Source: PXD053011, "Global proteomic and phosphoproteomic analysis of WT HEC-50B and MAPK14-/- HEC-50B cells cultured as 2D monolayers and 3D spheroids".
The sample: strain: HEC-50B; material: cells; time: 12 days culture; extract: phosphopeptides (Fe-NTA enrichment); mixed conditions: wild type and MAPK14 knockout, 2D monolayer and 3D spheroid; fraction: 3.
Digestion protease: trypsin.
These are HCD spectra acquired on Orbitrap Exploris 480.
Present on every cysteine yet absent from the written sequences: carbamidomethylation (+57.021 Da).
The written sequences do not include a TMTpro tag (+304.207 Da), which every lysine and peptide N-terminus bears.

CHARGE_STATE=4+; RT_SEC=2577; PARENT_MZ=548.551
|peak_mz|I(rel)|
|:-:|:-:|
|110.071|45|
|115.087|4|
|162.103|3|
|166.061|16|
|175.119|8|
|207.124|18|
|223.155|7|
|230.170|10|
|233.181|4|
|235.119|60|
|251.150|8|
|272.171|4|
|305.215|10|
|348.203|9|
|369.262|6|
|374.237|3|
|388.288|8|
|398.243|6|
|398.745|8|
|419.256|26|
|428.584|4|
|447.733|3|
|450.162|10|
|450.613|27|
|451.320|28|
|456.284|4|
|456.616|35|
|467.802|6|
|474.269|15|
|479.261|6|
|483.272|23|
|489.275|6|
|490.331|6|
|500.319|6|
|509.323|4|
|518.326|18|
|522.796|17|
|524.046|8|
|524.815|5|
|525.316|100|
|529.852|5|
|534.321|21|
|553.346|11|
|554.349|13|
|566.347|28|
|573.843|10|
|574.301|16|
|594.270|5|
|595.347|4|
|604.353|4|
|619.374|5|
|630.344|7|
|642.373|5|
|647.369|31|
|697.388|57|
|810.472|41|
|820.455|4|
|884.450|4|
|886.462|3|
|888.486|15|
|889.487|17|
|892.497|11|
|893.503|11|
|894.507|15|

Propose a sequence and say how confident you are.
KQS[Phospho]DPHLMDK (0.99)

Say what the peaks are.
110.071 = Imm-H | 207.124 = internal PH-CO | 223.155 = internal HL-CO | 235.119 = internal PH | 251.150 = internal HL | 305.215 = whole tag | 348.203 = internal PHL | 369.262 = b1²⁺ | 451.320 = y1 | 467.802 = b3-H3PO4²⁺ | 474.269 = y5²⁺ | 522.796 = y6²⁺ | 525.316 = b4-H3PO4²⁺ | 566.347 = y2 | 573.843 = b5-H3PO4²⁺ | 574.301 = b4²⁺ | 594.270 = internal PHLMD | 642.373 = b6-H3PO4²⁺ | 697.388 = y3 | 810.472 = y4

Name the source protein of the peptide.
Electroneutral sodium bicarbonate exchanger 1 (SLC4A8, Q2Y0W8), residues 244 to 253.

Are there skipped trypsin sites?
After K1; 1 in total.

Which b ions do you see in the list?
b1 and b4.